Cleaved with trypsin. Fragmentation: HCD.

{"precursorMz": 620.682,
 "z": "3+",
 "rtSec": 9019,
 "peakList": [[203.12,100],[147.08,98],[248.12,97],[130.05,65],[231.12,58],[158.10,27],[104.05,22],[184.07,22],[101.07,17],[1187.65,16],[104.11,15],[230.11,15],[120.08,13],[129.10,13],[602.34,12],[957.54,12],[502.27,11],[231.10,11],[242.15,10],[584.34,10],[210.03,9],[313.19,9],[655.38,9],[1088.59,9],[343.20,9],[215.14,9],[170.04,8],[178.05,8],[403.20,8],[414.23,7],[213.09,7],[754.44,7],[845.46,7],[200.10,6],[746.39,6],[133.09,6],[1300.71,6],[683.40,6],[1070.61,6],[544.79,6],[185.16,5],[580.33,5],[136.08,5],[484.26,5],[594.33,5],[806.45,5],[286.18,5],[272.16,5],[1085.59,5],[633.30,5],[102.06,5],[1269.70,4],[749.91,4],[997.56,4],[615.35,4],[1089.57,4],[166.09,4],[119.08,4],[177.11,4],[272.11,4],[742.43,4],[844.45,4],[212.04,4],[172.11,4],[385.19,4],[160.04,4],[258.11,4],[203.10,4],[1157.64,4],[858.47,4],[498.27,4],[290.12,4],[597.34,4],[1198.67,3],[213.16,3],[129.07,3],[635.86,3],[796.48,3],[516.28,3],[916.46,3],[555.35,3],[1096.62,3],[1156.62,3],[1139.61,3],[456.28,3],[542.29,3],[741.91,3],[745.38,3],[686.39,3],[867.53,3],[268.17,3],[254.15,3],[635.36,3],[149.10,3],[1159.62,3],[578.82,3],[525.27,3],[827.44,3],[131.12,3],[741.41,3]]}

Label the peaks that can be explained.
147.08 = y1, 248.12 = y2, 231.12 = b2, 502.27 = b5, 633.30 = b6, 746.39 = b7, 845.46 = b8, 1088.59 = b10, 544.79 = b10++, 1187.65 = b11, 594.33 = b11++, 129.07 = y1-H2O, 130.05 = y1-NH3, 230.11 = y2-H2O, 231.10 = y2-NH3, 343.20 = y3-H2O, 414.23 = y4-H2O, 542.29 = y5-H2O, 655.38 = y6-H2O, 754.44 = y7-H2O, 997.56 = y9-H2O, 1096.62 = y10-H2O, 749.91 = y14-H2O++, 806.45 = y15-H2O++, 484.26 = b5-H2O, 827.44 = b8-H2O, 741.41 = b14-H2O++, 741.91 = b14-NH3++, 203.12 = a2, 172.11 = internal-QA-CO, 185.16 = internal-VI-CO, 200.10 = internal-QA, 213.16 = internal-VI, 215.14 = internal-LT, 242.15 = internal-IQ, 254.15 = internal-IGT-H2O, 268.17 = internal-ALT-H2O, 272.11 = internal-GTM-H2O, 272.16 = internal-IGT, 286.18 = internal-ALT, 290.12 = internal-GTM, 313.19 = internal-IQA, 403.20 = internal-IGTM, 456.28 = internal-LVKD, 101.07 = imm(Q), 104.05 = imm(M)

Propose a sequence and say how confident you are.
MVIGTMLVKDVIQALTQ
Estimated confidence: confident
Lower-ranked matches: none

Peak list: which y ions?
y1 and y2.